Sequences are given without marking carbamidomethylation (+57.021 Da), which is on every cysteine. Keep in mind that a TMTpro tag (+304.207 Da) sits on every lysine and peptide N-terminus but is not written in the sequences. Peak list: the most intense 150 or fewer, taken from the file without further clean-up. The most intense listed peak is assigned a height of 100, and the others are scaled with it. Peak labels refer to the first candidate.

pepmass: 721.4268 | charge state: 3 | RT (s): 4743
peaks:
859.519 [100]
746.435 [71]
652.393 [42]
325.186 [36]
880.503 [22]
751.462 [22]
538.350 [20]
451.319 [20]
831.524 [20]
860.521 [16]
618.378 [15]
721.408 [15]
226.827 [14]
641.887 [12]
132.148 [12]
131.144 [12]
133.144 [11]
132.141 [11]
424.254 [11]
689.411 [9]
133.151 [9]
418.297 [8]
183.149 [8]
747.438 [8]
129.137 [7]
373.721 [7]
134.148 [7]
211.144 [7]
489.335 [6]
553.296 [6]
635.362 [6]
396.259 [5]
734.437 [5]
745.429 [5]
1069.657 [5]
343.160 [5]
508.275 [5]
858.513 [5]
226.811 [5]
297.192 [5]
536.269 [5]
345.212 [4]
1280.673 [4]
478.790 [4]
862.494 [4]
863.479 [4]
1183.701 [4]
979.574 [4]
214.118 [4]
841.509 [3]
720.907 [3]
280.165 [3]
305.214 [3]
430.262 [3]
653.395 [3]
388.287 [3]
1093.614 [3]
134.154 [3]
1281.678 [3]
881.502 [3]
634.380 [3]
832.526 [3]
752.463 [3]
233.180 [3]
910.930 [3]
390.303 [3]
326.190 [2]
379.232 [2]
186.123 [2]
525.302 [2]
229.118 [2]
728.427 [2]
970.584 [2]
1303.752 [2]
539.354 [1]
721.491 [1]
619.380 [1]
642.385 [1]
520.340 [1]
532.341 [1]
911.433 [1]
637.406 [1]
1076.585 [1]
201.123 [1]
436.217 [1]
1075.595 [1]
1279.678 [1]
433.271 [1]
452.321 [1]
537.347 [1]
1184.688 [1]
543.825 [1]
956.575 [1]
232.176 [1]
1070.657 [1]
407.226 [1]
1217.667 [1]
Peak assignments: 129.137 is reporter | 131.144 is reporter | 132.141 is reporter | 132.148 is reporter | 133.144 is reporter | 133.151 is reporter | 134.148 is reporter | 134.154 is reporter | 183.149 is int LP-CO | 186.123 is int NV-CO | 201.123 is int VE-CO | 211.144 is int LP | 214.118 is int NV | 229.118 is int VE | 305.214 is intact tag | 325.186 is int PLN | 326.190 is int PLN M+1 | 343.160 is int NVE | 390.303 is a1 | 418.297 is b1 | 424.254 is int PLNV | 451.319 is y1 | 452.321 is y1 M+1 | 489.335 is b2 | 520.340 is y2-H2O | 538.350 is y2 | 539.354 is y2 M+1 | 553.296 is int PLNVE | 618.378 is b3 | 619.380 is b3 M+1 | 634.380 is y3-H2O | 635.362 is y3-NH3 | 652.393 is y3 | 653.395 is y3 M+1 | 689.411 is b4 | 728.427 is b5-H2O | 734.437 is y4-NH3 | 746.435 is b5 | 747.438 is b5 M+1 | 751.462 is y4 | 752.463 is y4 M+1 | 831.524 is a6 | 832.526 is a6 M+1 | 841.509 is b6-H2O | 859.519 is b6 | 860.521 is b6 M+1 | 862.494 is y5-H2O | 863.479 is y5-NH3 | 880.503 is y5 | 881.502 is y5 M+1 | 956.575 is b7 | 979.574 is y6 | 1069.657 is b8 | 1070.657 is b8 M+1 | 1075.595 is y7-H2O | 1076.585 is y7-NH3 | 1093.614 is y7 | 1183.701 is b9 | 1303.752 is y9
Possible sequences:
1) LAEAGLPLNVEVNSK: very high
PTMs: only the fixed ones; Molecular formula: C84[13C]14H166N20[15N]4O29; Calculated mass: 2161.2604 Da; Error: -0.8 ppm; Matched intensity: 81%; Cleavages seen: 14 of 14; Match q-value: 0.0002; Residues the ladder does not order: none

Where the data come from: The proteins underwent trypsin digestion. These spectra were measured on Orbitrap Fusion Lumos.